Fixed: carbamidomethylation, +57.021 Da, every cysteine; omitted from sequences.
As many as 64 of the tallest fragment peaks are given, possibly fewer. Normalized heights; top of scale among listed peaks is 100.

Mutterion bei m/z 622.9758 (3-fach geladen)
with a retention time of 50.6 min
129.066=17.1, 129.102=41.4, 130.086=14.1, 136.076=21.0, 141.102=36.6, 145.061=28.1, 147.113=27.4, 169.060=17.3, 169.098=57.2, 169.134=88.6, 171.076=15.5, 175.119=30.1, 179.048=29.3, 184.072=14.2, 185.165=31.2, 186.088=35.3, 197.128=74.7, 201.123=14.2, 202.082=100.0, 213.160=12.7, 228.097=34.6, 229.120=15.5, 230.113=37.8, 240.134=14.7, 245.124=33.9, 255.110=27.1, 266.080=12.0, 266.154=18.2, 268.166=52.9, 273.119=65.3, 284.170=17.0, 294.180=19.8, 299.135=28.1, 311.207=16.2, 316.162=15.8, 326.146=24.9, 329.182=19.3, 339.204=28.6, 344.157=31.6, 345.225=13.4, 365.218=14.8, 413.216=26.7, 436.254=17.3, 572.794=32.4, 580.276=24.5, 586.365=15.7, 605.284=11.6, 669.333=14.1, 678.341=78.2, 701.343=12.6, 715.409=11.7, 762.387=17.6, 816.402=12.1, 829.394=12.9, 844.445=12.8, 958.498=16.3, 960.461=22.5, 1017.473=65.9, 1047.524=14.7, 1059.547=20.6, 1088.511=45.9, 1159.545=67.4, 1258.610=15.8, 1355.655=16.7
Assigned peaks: 175.119 y1, 185.165 a2, 213.160 b2, 605.284 y10++, 844.445 b7, 958.498 b8, 1258.610 b10, 1355.655 b11
Candidates, best first: {"LVCWVVSNWNPEHAR": "fair", "LDDLGRTVNECKATM[+15.9949]K": "speculative"}

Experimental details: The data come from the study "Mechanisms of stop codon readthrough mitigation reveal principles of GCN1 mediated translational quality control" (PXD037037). Organisms in this study: Caenorhabditis elegans and Homo sapiens. Digestion was done with trypsin. The measurements used Q Exactive HF as the mass spectrometer and HCD for fragmentation.